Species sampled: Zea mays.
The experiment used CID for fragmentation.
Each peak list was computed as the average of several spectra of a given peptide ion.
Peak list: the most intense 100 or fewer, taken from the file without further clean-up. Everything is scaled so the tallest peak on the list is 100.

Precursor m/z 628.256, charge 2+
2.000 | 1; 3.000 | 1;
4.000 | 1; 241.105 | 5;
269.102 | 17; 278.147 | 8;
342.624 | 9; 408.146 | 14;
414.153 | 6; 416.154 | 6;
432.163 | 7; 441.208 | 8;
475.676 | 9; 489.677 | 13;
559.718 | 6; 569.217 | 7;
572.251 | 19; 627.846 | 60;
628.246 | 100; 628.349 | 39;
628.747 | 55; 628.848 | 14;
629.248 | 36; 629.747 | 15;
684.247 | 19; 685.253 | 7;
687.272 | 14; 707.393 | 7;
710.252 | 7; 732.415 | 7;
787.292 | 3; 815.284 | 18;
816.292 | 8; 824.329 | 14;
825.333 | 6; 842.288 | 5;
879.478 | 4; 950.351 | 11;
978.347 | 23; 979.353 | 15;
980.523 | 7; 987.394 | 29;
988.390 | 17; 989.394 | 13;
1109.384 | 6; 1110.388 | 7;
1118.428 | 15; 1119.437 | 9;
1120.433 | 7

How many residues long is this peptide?
Length: 9 residues.

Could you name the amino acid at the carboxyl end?
Lysine, i.e. K.

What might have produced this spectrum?
HMYHDMYMK, 99%

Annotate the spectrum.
[(278.147, "y2"), (441.208, "y3"), (572.251, "y4"), (687.272, "y5"), (824.329, "y6"), (987.394, "y7"), (1118.428, "y8"), (559.718, "y8 2+"), (269.102, "b2"), (432.163, "b3"), (569.217, "b4"), (684.247, "b5"), (342.624, "b5 2+"), (815.284, "b6"), (408.146, "b6 2+"), (978.347, "b7"), (489.677, "b7 2+"), (1109.384, "b8"), (414.153, "b3-H2O"), (241.105, "a2"), (787.292, "a6"), (950.351, "a7"), (628.246, "precursor 2+"), (416.154, "internal-YHD"), (628.747, "precursor 2+ isotope"), (629.248, "precursor 2+ 2nd isotope"), (629.747, "precursor 2+ 3rd isotope"), (685.253, "b5 isotope"), (816.292, "b6 isotope"), (825.333, "y6 isotope"), (979.353, "b7 isotope"), (988.390, "y7 isotope"), (989.394, "y7 2nd isotope"), (1110.388, "b8 isotope"), (1119.437, "y8 isotope"), (1120.433, "y8 2nd isotope")]

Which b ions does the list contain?
b2, b3, b4, b5, b6, b7 and b8.